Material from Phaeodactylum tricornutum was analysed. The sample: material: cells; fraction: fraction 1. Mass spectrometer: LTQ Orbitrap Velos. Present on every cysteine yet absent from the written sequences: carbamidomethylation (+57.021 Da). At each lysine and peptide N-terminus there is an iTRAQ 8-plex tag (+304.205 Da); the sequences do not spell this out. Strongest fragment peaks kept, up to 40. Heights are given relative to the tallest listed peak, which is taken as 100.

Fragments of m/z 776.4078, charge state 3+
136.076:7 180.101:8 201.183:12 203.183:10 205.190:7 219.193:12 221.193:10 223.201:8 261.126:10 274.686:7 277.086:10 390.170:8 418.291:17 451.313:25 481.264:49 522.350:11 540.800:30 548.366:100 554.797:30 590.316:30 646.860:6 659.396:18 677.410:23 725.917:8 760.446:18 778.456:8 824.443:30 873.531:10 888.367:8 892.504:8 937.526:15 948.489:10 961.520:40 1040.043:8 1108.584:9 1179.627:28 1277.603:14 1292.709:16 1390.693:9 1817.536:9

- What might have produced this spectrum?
  LGTTTNS[+79.9663]FALLM[+15.9949]EPK (high)

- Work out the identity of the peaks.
  451.313 [y1], 548.366 [y2], 274.686 [y2++], 824.443 [y4], 937.526 [y5], 418.291 [b1], 677.410 [b4], 778.456 [b5], 892.504 [b6], 1277.603 [b9], 1390.693 [b10], 873.531 [y5-CH4SO], 659.396 [b4-H2O], 760.446 [b5-H2O], 961.520 [b7-H3PO4], 1108.584 [b8-H3PO4], 1179.627 [b9-H3PO4], 1292.709 [b10-H3PO4], 261.126 [internal-LM[+15.9949]], 277.086 [internal-M[+15.9949]E], 390.170 [internal-LM[+15.9949]E]

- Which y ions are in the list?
  y1, y2, y4 and y5.

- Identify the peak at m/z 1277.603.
  That peak, m/z 1277.603, is b9: the first 9 residues (LGTTTNSFA), charge 1+.

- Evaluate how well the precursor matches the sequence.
  Calculated m/z 776.4108 implies an error of -3.8 ppm.

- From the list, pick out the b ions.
  b1, b4, b5, b6, b9 and b10.